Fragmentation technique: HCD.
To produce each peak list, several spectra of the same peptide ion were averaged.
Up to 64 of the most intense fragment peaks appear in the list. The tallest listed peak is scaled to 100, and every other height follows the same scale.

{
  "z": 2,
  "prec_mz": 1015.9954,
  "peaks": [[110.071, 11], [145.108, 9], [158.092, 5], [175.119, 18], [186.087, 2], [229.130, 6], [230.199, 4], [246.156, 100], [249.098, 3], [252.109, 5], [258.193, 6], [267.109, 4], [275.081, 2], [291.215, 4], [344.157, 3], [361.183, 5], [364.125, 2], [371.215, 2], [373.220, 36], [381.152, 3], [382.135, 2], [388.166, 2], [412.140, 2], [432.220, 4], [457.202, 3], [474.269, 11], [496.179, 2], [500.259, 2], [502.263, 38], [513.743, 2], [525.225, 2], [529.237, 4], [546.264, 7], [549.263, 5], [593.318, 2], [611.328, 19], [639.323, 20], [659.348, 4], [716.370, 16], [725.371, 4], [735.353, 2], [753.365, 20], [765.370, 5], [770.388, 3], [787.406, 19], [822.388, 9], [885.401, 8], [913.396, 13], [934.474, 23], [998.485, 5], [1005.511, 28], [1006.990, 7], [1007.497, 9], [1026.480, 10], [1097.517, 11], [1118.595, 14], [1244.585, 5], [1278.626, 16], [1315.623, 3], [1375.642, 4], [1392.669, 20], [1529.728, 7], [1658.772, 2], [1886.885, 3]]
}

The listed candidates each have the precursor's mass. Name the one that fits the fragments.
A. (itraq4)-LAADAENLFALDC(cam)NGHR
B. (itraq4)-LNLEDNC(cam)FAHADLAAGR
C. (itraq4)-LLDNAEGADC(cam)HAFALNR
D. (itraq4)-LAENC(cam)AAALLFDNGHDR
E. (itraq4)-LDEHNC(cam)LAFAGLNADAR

E, which is (itraq4)-LDEHNC(cam)LAFAGLNADAR. Count the b and y ions that match: 2 for A, 2 for B, 2 for C, 2 for D and 27 for E.

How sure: secure
Annotated peaks:
mz,ion
175.119,y1 +R
246.156,y2 +A
361.183,y3 +D
432.220,y4 +A
546.264,y5 +N
659.348,y6 +L
716.370,y7 +G
787.406,y8 +A
934.474,y9 +F
1005.511,y10 +A
1118.595,y11 +L
1278.626,y12 +C(cam)
1392.669,y13 +N
1529.728,y14 +H
765.370,y14++
1658.772,y15 +E
258.193,b1 +(itraq4)-L
373.220,b2 +D
502.263,b3 +E
639.323,b4 +H
753.365,b5 +N
913.396,b6 +C(cam)
1026.480,b7 +L
1097.517,b8 +A
549.263,b8++
1244.585,b9 +F
1315.623,b10 +A
158.092,y1-NH3
229.130,y2-NH3
344.157,y3-NH3
529.237,y5-NH3
1375.642,y13-NH3
735.353,b5-H2O
230.199,a1
474.269,a3
611.328,a4
725.371,a5
885.401,a6
998.485,a7
1006.990,precursor-H2O++
186.087,internal NA
249.098,internal EH-H2O
252.109,internal HN
267.109,internal EH
275.081,internal NC(cam)
364.125,internal DEH-H2O
381.152,internal EHN
382.135,internal DEH
388.166,internal NC(cam)L
412.140,internal HNC(cam)
496.179,internal DEHN
525.225,internal HNC(cam)L
110.071,imm(H)
145.108,whole tag
1007.497,precursor-H2O++ isotope